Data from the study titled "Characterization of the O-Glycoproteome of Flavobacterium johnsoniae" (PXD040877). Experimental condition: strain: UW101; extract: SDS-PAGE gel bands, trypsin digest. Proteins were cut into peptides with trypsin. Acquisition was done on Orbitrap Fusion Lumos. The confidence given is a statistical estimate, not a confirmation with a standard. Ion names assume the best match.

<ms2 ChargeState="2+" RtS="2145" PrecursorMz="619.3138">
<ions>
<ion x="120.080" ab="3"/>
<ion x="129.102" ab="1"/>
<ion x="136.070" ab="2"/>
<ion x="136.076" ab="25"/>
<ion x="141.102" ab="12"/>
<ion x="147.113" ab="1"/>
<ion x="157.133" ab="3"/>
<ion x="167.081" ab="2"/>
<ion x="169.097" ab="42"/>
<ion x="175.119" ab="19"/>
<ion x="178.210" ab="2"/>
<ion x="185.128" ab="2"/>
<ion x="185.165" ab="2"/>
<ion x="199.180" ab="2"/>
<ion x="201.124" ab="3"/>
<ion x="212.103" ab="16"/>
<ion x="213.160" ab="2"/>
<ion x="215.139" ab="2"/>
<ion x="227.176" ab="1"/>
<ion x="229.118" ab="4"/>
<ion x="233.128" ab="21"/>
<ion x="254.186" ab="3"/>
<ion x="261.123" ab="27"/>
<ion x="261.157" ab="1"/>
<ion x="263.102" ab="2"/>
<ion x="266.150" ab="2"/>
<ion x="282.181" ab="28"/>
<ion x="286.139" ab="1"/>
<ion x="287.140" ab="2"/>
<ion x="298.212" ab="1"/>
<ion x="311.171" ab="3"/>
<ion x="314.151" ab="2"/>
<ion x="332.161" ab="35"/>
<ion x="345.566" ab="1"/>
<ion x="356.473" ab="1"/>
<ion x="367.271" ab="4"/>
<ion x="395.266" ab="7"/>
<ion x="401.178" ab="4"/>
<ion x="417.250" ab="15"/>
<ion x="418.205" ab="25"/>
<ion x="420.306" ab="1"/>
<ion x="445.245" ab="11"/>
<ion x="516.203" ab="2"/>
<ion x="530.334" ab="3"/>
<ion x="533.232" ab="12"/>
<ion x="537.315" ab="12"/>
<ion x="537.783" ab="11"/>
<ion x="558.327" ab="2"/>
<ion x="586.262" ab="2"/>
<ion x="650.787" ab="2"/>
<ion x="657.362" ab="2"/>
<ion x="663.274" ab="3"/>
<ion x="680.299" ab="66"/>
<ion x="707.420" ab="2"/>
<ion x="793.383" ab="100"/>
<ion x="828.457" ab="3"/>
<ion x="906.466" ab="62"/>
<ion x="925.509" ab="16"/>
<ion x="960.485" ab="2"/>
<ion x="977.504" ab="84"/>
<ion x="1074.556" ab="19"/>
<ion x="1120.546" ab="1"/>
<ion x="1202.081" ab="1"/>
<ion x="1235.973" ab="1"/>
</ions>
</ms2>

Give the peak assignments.
175.119 y1, 418.205 y3, 533.232 y4, 680.299 y5, 793.383 y6, 906.466 y7, 977.504 y8, 1074.556 y9, 537.783 y9++, 261.123 b2, 332.161 b3, 445.245 b4, 558.327 b5, 401.178 y3-NH3, 516.203 y4-NH3, 663.274 y5-NH3, 960.485 y8-NH3, 314.151 b3-H2O, 233.128 a2, 417.250 a4, 530.334 a5, 141.102 internal-PA-CO, 157.133 internal-AI-CO, 169.097 internal-PA, 185.128 internal-AI, 199.180 internal-II-CO, 227.176 internal-II, 261.157 internal-IF, 263.102 internal-FD, 282.181 internal-PAI, 298.212 internal-AII, 395.266 internal-PAII, 657.362 internal-PAIIFD, 120.080 imm(F), 136.076 imm(Y)

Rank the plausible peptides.
YPAIIFDQDR - 0.99

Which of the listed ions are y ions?
y1, y3, y4, y5, y6, y7, y8 and y9.

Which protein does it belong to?
Probable ATP-binding protein YbiT (Fjoh_4550, A5FB71), residues 302 to 311.

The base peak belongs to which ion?
The ion y6 gives the peak at m/z 793.383; it corresponds to the last 6 residues (IFDQDR), charge 1+.